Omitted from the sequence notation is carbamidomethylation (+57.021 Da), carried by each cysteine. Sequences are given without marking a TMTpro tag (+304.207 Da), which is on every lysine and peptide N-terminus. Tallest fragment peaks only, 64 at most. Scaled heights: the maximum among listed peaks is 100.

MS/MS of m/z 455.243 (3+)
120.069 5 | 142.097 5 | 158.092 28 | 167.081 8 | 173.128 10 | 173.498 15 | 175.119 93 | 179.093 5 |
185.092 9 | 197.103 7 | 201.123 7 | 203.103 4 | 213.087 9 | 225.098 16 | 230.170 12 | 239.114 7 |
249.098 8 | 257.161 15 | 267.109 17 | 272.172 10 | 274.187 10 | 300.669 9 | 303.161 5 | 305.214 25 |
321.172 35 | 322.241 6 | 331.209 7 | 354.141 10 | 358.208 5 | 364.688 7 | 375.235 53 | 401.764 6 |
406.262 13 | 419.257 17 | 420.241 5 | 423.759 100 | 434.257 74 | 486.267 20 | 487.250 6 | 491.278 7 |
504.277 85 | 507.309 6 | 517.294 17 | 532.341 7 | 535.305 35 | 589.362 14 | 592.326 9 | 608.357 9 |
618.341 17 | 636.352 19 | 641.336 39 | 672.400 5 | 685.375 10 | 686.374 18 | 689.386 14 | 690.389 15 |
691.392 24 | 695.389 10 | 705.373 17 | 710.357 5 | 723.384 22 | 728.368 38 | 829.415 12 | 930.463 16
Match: ETTSHETVR (99%)
Modifications: only the fixed ones
Chemical formula: C50[13C]7H95N15[15N]2O21
Calculated mass: 1362.7064 Da
Share of listed intensity explained: 70%
Backbone bonds with an ion: 8 of 8
Protein match: Reticulon-3 (Rtn3, Q6RJR6)
Species: Rattus norvegicus
Residues the ladder does not order: none
Fragment matches:
175.119 y1
274.187 y2
375.235 y3
504.277 y4
641.336 y5
321.172 y5++
728.368 y6
364.688 y6++
829.415 y7
930.463 y8
434.257 b1
535.305 b2
636.352 b3
723.384 b4
158.092 y1-NH3
257.161 y2-NH3
358.208 y3-NH3
486.267 y4-H2O
487.250 y4-NH3
710.357 y6-H2O
517.294 b2-H2O
618.341 b3-H2O
705.373 b4-H2O
406.262 a1
507.309 a2
608.357 a3
695.389 a4
173.128 internal-TV-CO
185.092 internal-TT-H2O
197.103 internal-SH-CO
201.123 internal-TV
203.103 internal-TT
225.098 internal-SH
239.114 internal-HE-CO
249.098 internal-HE-H2O
267.109 internal-HE
354.141 internal-SHE
305.214 tag ion

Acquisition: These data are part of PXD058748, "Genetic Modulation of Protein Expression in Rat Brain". Sampled organism(s): Rattus norvegicus. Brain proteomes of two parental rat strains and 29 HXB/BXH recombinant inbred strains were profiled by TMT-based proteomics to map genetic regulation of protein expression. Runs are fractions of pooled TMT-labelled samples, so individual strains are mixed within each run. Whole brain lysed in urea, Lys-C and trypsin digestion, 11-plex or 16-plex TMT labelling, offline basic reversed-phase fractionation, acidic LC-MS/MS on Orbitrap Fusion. Conditions of this sample: material: whole brain. Digestion was done with trypsin. Spectra were recorded on Orbitrap Fusion using HCD fragmentation.